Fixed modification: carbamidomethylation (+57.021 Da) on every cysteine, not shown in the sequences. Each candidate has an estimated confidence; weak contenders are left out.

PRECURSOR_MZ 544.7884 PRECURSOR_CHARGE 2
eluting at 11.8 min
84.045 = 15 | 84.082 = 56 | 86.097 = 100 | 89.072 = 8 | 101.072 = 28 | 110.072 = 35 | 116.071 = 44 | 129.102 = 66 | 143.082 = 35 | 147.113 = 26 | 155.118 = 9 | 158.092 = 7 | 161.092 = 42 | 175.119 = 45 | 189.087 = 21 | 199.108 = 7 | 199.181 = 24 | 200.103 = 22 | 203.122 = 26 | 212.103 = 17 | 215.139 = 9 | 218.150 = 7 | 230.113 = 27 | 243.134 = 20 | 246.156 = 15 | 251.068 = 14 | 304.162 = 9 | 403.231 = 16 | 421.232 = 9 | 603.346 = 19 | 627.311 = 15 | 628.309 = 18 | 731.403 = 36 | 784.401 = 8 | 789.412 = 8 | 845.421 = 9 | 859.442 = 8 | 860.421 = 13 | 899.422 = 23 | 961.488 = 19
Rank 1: GATQQTVVER, probability 0.99
Mods: none; Elemental formula: C44H77N15O17; Error: +0.1 ppm; Intensity explained: 24%; Bond coverage: 6 of 9; Protein match: Uncharacterized protein (MXAN_5798, Q1D088); Species: Myxococcus xanthus
Identified fragments: immonium E-H2O = 84.045, a2 = 101.072, y1-NH3 = 158.092, y1 = 175.119, b3-H2O = 212.103, b3 = 230.113, y2 = 304.162, y3 = 403.231, y7-H2O²⁺ = 421.232, y5 = 603.346, y6 = 731.403

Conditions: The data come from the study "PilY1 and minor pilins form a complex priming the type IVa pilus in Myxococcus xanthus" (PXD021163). Sample source (organism): Myxococcus xanthus DK 1622. Sample details: strain: DK1622 derivative. The enzyme used for digestion was trypsin. Instrument used: Q Exactive.